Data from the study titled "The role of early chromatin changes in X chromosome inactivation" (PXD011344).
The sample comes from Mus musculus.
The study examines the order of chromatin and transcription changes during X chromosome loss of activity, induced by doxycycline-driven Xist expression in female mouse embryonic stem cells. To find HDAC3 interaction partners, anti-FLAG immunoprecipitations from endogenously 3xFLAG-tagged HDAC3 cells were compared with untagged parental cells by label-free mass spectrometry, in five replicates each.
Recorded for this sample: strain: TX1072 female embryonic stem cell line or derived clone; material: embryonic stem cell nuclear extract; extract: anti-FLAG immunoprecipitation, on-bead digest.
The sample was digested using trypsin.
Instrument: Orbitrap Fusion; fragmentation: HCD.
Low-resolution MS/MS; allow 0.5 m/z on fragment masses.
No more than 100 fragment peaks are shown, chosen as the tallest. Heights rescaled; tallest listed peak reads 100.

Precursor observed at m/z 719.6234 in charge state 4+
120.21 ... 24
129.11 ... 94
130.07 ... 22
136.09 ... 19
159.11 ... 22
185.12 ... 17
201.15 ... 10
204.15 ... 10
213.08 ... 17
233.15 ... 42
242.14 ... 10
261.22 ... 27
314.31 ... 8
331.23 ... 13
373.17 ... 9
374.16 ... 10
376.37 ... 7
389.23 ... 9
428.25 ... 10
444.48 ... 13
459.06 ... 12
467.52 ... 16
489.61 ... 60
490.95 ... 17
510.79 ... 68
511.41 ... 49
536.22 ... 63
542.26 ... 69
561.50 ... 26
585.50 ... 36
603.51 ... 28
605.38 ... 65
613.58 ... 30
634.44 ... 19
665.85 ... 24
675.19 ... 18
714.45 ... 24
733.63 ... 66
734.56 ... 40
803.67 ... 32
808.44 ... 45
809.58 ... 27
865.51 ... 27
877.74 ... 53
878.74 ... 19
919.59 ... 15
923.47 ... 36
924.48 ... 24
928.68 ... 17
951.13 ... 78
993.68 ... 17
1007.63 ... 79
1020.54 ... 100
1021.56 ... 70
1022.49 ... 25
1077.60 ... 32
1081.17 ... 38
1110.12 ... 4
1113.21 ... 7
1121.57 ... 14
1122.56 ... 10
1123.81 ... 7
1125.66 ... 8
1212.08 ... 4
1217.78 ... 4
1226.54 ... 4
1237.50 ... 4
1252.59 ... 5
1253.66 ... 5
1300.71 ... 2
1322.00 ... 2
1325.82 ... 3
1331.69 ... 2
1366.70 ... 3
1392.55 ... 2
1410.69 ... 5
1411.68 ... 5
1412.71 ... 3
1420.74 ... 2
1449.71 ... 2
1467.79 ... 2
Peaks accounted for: 1020.54 -> y_9, 129.11 -> y_1-H2O, 1021.56 -> y_9 iso1, 542.26 -> b_14^3+, 510.79 -> y_9^2+, 733.63 -> b_12^2+, 489.61 -> b_12^3+, 877.74 -> b_15^2+, 808.44 -> y_7, 233.15 -> a_2, 923.47 -> y_8, 585.50 -> b_5, 803.67 -> b_14-H2O^2+, 261.22 -> b_2, 809.58 -> y_7 iso1, 561.50 -> y_10^2+, 714.45 -> b_6, 924.48 -> y_8 iso1, 665.85 -> b_11^2+, 159.11 -> immonium W, 928.68 -> b_16^2+, 919.59 -> b_16-H2O^2+, 1121.57 -> y_10, 331.23 -> y_3, 1122.56 -> y_10 iso1, 242.14 -> y_2-H2O, 389.23 -> b_3, 314.31 -> y_3-NH3, 376.37 -> y_6^2+, 1252.59 -> y_11, 1411.68 -> y_13 iso1, 1410.69 -> y_13, 1253.66 -> y_11 iso1
Possible sequences:
* FLKPVELRLPHC[Dioxidation]ASMTPDGWSFALK: probable, 85%
* anything else: unlikely, 15%
Modified residues: dioxidation on C12
Precursor error: +2.9 ppm
Intensity explained: 54%
Bond coverage: 13 of 24
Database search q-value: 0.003
Source protein: Zona occludens protein 1 (Tjp1, B9EHJ3)
Order not fixed by the main ion series: F1-L2, P4-V5, L7-H11, A13-S14, W20-F22, A23-K25